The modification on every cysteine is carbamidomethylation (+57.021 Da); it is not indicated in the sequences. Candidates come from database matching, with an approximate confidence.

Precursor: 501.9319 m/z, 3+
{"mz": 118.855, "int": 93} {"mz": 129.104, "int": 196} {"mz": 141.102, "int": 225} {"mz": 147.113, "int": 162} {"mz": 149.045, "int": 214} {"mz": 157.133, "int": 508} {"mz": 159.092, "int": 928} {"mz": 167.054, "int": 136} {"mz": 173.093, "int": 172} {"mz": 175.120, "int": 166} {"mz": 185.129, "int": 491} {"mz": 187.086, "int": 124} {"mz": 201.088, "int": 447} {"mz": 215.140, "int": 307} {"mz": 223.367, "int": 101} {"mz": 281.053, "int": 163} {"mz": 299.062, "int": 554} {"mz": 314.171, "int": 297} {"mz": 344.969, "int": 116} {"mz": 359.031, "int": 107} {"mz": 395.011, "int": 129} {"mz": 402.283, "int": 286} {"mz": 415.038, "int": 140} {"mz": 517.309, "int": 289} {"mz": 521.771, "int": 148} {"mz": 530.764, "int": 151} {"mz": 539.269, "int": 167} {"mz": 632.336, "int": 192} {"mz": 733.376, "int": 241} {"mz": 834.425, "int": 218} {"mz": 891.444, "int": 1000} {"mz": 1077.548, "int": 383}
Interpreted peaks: y1 (175.120); y3 (402.283); y4 (517.309); y5 (632.336); y6 (733.376); y7 (834.425); y8 (891.444); y9^2 (539.269); b2 (185.129); b3 (314.171); a2 (157.133); int AE-CO (173.093); int AE (201.088); imm W (159.092)
Peptide candidates:
* IAELWGTTDDKVR [99%]
Molecular formula: C66H106N18O22
Theoretical neutral mass: 1502.7729 Da
Precursor mass error: +0.6 ppm
Share of listed intensity explained: 61%
Bonds covered: 10 of 12
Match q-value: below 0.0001
Species: Streptococcus pneumoniae
Neutral mass: 1502.774 Da
Residues the ladder does not order: I1-A2, K11-V12

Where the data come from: Organisms in this study: Streptococcus pneumoniae TIGR4 and Streptococcus pneumoniae D39. Sample details: strain: TIGR4; genotype: wild type; material: cell lysate; extract: size-exclusion fractions 4-5, >10 kDa, SDS-PAGE band. Enzyme used for proteolysis: trypsin. Mass spectrometer: Q Exactive HF.